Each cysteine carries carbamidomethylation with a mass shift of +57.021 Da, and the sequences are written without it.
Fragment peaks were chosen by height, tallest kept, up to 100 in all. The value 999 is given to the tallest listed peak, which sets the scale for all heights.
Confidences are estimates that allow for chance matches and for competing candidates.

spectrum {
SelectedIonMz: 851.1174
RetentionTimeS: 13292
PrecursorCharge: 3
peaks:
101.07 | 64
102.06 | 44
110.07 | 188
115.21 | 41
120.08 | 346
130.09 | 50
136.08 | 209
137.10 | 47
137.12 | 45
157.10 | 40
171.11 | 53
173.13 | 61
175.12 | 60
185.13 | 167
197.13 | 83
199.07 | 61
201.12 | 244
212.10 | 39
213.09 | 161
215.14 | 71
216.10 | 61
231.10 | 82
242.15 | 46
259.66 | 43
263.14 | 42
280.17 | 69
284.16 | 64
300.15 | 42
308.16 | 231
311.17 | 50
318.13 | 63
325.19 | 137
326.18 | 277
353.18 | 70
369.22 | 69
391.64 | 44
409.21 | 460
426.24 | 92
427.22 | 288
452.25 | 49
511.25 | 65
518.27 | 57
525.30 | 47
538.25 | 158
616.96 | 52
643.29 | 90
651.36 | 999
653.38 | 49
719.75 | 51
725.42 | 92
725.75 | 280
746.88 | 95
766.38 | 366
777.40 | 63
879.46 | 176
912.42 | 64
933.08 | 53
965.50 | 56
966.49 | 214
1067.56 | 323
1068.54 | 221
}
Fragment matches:
- 101.07: Q immonium
- 102.06: E immonium
- 173.13: internal-SL-CO
- 175.12: y_1
- 197.13: internal-TI-H2O
- 201.12: internal-SL
- 213.09: b_2
- 215.14: internal-TI
- 216.10: internal-SQ
- 231.10: internal-TE
- 242.15: internal-QL
- 308.16: b_3-H2O
- 326.18: y_6(2+)
- 369.22: y_3
- 409.21: b_4-H2O
- 426.24: y_4
- 427.22: b_4
- 538.25: b_5-H2O
- 643.29: b_6
- 651.36: y_6
- 766.38: y_7
- 879.46: y_8
- 912.42: b_9-H2O
- 966.49: y_9
- 1067.56: y_10
Leading candidate: [-17.0265]-QTITESSSLLLSQLTSLDPQGPPR (fairly confident, 90%)
Precursor error: +5.0 ppm
Intensity explained: 60%
Bond coverage: 11 of 23
Protein match: Integrator complex subunit 1 (INTS1, Q8N201)
Residues: 820-843
Residues the ladder does not order: Q1-T2, I3-T4, E5-S6, S7-L14, P19-Q20

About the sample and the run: Sample from Homo sapiens. Sample conditions: material: formalin-fixed paraffin-embedded tumor tissue; clinical group: diffuse large B-cell lymphoma; mixed: patient tumor and super-SILAC cell line standard; extract: tryptic peptides, strong anion exchange fractionation. Protein digestion was performed with trypsin. The spectra were recorded with HCD fragmentation.